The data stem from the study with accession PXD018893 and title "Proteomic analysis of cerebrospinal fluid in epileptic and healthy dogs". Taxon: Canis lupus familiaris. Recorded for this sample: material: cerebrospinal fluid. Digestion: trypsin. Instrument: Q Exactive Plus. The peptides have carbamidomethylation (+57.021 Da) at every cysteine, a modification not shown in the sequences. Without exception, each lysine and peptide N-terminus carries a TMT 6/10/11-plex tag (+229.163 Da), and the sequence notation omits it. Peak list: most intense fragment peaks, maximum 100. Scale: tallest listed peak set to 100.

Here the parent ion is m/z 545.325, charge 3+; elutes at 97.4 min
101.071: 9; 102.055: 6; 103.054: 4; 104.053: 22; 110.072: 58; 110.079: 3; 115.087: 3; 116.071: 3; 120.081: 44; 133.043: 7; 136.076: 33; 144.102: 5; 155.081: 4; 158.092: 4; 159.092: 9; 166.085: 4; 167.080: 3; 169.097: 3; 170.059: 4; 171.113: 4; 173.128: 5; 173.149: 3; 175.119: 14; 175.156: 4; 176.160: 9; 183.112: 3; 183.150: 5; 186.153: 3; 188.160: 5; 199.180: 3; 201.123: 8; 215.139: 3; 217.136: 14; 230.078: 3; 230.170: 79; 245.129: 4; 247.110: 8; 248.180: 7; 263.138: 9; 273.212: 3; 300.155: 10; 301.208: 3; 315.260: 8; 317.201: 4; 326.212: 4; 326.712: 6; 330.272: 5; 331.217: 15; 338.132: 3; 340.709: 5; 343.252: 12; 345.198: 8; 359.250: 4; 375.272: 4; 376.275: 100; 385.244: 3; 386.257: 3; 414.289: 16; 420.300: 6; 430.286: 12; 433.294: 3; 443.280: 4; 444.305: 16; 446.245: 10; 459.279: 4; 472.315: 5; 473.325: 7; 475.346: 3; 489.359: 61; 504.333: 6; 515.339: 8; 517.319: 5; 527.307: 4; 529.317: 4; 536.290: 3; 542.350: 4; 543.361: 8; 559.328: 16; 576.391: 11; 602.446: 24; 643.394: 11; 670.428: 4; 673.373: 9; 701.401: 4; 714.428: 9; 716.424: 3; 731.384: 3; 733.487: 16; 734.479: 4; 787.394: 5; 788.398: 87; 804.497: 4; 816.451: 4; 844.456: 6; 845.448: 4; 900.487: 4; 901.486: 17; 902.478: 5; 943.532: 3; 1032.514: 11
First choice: TLDNDIMLIK (confidence 0.80); or TIDNDIMLIK (confidence 0.15)
Assigned peaks, taking the likeliest candidate: 104.05 -> immonium M, 230.17 -> cleaved tag, 331.22 -> b1, 359.25 -> y1-NH3, 376.28 -> y1, 444.31 -> b2, 489.36 -> y2, 529.32 -> y7-H2O^2+, 559.33 -> b3, 602.45 -> y3, 673.37 -> b4, 733.49 -> y4, 788.40 -> b5, 901.49 -> b6, 1032.51 -> b7